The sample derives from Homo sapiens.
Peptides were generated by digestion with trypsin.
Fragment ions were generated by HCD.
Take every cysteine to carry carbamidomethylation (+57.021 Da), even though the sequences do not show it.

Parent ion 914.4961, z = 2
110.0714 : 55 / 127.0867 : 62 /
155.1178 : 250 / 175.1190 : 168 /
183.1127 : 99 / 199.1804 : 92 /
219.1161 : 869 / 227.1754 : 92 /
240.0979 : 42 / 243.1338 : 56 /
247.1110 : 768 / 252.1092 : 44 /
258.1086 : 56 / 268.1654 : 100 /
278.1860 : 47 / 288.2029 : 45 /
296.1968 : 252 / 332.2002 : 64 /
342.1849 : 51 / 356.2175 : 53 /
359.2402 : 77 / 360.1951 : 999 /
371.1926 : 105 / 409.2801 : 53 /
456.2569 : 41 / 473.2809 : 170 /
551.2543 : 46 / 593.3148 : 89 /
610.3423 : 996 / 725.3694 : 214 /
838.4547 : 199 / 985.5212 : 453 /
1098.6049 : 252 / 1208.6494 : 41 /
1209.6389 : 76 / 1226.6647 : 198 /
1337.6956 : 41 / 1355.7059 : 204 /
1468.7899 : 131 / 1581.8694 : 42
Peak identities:
175.1190  y1
288.2029  y2
359.2402  y3
610.3423  y5
725.3694  y6
838.4547  y7
985.5212  y8
1098.6049  y9
1226.6647  y10
1468.7899  y12
1581.8694  y13
247.1110  b2
360.1951  b3
473.2809  b4
1355.7059  b11
456.2569  y4-NH3
593.3148  y5-NH3
1208.6494  y10-H2O
1209.6389  y10-NH3
183.1127  b2-CH4SO
296.1968  b3-CH4SO
342.1849  b3-H2O
409.2801  b4-CH4SO
1337.6956  b11-H2O
219.1161  a2
332.2002  a3
199.1804  internal-LL-CO
227.1754  internal-LL
240.0979  internal-EQ-H2O
243.1338  internal-LE
252.1092  internal-HN
258.1086  internal-EQ
356.2175  internal-LLE
371.1926  internal-LEQ
110.0714  immonium H
Proposed sequence: M(ox)VLLEQLFLDHNALR
Posterior probability: 0.99
PTMs: oxidation on M1; Formula: C82H134N22O23S; Monoisotopic mass: 1826.9713 Da; Mass error: +3.5 ppm; Taxon: Homo sapiens; Order taken from the database: M1-V2